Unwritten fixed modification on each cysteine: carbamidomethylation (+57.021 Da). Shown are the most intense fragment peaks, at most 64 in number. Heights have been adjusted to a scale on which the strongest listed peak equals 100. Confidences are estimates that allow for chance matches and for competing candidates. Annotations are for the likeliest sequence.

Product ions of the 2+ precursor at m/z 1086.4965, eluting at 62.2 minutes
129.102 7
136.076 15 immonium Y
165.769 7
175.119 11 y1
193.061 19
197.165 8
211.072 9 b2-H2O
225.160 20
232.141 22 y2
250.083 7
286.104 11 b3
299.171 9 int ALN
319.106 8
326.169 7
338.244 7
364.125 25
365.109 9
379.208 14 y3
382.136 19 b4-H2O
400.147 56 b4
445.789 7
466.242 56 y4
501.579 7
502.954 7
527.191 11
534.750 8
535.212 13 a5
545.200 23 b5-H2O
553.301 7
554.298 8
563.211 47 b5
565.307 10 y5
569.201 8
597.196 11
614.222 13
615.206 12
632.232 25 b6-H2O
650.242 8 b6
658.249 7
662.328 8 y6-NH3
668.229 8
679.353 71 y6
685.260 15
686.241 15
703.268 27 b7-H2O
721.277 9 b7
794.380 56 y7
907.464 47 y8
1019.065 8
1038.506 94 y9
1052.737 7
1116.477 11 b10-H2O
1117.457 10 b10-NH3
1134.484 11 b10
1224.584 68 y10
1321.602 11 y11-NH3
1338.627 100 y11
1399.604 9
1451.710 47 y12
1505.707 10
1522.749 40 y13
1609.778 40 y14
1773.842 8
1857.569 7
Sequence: [Acetyl]-EGGNYSALNWMIDNVSFGR
Est. probability: 0.80
Lower-ranked matches: none found

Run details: The sample was prepared from Prevotella intermedia ATCC 25611 = DSM 20706. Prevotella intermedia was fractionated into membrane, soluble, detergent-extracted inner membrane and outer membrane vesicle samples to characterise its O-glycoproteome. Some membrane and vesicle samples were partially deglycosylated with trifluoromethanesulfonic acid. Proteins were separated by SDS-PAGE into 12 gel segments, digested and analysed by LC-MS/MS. The sample: strain: ATCC 25611. The proteins underwent trypsin digestion. Instrument used: Orbitrap Fusion Lumos.